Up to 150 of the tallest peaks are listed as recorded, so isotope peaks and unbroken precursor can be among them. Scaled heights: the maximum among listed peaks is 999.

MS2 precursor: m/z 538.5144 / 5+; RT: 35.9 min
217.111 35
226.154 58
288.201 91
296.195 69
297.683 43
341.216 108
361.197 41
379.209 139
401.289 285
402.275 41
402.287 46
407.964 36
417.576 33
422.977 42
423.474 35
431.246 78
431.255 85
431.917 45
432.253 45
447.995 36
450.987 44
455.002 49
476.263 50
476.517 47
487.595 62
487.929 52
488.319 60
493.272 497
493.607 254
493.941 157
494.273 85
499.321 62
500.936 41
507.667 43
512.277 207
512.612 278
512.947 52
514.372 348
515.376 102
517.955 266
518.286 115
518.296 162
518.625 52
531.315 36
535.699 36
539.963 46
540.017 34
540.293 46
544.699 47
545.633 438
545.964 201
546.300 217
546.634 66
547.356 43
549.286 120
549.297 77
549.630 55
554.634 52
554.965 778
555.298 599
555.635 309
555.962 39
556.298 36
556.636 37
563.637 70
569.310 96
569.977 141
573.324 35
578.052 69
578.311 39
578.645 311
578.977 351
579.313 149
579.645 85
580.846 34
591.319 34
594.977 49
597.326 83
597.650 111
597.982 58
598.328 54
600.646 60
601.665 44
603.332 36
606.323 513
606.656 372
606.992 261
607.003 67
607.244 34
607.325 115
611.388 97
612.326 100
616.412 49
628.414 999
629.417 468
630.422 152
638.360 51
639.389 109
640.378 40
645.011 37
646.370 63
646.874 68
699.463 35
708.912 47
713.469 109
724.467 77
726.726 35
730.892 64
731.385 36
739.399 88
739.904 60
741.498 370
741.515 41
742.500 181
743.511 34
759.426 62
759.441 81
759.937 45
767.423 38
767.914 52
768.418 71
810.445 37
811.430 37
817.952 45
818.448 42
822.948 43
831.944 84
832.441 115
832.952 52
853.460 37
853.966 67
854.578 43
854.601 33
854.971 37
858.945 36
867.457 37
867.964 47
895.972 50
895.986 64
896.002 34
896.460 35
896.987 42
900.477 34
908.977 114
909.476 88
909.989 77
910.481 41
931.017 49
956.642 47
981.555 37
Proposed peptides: {"ARLRTATLRHDADGQATLLNLLLR": 0.99}
Molecular formula: C115H202N40O34; Theoretical neutral mass: 2687.5307 Da; Precursor error: +1.8 ppm; Intensity explained: 53%; Species: Mus musculus
Annotation: y(2) 288.20; int(LLN) 341.22; y(3) 401.29; b(11)+++ 431.25; b(13)+++ 493.27; b(13)+++ isotope 493.61; b(13)+++ 2nd isotope 493.94; b(13)+++ 3rd isotope 494.27; b(14)+++ 512.28; b(14)+++ isotope 512.61; b(14)+++ 2nd isotope 512.95; y(4) 514.37; y(4) isotope 515.38; b(15)+++ 554.97; b(15)+++ isotope 555.30; b(15)+++ 2nd isotope 555.64; b(16)+++ 578.65; b(16)+++ isotope 578.98; b(16)+++ 2nd isotope 579.31; b(16)+++ 3rd isotope 579.65; y(5)-NH3 611.39; b(17)+++ 612.33; y(5) 628.41; y(5) isotope 629.42; y(5) 2nd isotope 630.42; b(11)++ 646.37; b(11)++ isotope 646.87; y(6)-NH3 724.47; b(13)-NH3++ 730.89; b(13)++ 739.40; b(13)++ isotope 739.90; y(6) 741.50; y(6) isotope 742.50; b(14)++ 767.91; b(14)++ isotope 768.42; b(15)-H2O++ 822.95; b(15)++ 831.94; b(15)++ isotope 832.44; y(7) 854.58; b(16)-NH3++ 858.95; b(16)++ 867.46; b(16)++ isotope 867.96; b(17)-H2O++ 908.98; b(17)-H2O++ isotope 909.48

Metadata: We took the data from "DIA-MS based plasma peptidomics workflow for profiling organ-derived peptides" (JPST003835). The sample derives from Mus musculus. Recorded for this sample: material: kidney; extract: endogenous peptide extract. Enzyme: none (no digestion step). Which instrument? timsTOF HT.